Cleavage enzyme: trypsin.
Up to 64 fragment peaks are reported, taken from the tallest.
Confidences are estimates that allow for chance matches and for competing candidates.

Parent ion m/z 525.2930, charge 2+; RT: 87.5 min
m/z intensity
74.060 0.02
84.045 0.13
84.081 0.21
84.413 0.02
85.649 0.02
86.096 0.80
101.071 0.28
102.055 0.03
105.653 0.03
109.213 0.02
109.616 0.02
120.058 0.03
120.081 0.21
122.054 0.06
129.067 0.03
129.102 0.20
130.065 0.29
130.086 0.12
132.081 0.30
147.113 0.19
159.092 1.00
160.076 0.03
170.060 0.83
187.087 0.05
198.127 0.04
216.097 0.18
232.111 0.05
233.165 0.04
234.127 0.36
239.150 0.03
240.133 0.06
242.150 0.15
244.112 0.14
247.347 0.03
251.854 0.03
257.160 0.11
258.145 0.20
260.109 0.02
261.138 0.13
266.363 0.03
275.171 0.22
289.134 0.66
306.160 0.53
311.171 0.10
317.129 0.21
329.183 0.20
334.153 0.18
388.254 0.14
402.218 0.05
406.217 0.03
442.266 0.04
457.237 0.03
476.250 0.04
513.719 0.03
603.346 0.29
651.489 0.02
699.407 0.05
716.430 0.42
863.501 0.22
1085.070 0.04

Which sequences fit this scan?
WFLSQIQK
Match probability: 99%
Lower-ranked matches: nothing close

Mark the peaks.
159.092: imm W
86.096: imm L/I
306.160: a2
716.430: y6
603.346: y5
101.071: imm Q
275.171: y2
863.501: y7
84.081: imm K-NH3
120.081: imm F
329.183: internal LSQ
129.102: y1-H2O
258.145: y2-NH3
147.113: y1
216.097: internal SQ
334.153: b2
242.150: internal QI
388.254: y3
84.045: imm Q-NH3
130.086: y1-NH3
257.160: y2-H2O
311.171: internal LSQ-H2O
699.407: y6-NH3
476.250: internal FLSQ
442.266: internal LSQI
457.237: internal SQIQ

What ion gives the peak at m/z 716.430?
m/z 716.430 is due to y6, that is, the last 6 residues (LSQIQK), charge 1+.